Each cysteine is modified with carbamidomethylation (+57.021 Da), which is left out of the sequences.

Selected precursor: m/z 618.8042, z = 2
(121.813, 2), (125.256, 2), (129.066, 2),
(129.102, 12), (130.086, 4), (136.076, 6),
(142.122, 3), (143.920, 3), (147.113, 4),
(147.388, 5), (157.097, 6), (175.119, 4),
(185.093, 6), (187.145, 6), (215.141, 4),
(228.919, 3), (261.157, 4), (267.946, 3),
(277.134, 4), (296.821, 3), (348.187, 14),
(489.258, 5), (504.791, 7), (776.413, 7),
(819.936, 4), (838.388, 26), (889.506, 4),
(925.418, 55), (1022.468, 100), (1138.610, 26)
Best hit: LTPSGYEWGAR
Match confidence: very strong, 99%
Modifications: none | Precursor error: +0.3 ppm | Matched intensity: 66% | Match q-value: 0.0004 | Measured neutral mass: 1235.594 Da | Residues the ladder does not order: L1-T2, G5-E7, W8-A10
What each peak is:
ion	m/z
y9	1022.47
y8	925.42
y7	838.39
int. PS-CO	157.10
int. PS	185.09
a2	187.15
imm(Y)	136.08
y4	489.26
b2	215.14
y1	175.12
int. GA	129.07

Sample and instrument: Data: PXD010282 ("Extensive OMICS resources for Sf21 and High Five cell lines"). Organisms in this study: Spodoptera frugiperda and Trichoplusia ni. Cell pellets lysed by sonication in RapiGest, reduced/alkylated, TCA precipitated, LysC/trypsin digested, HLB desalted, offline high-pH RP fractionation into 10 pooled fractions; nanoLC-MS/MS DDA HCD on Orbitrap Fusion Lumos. Recorded for this sample: strain: High Five; material: cells; extract: tryptic peptides, high pH reversed-phase prefractionated; method: MaxQuant Andromeda peak list, HCD FTMS. Peptides were produced with trypsin as the protease. Charge deconvolution was applied to those fragments whose charge was readable.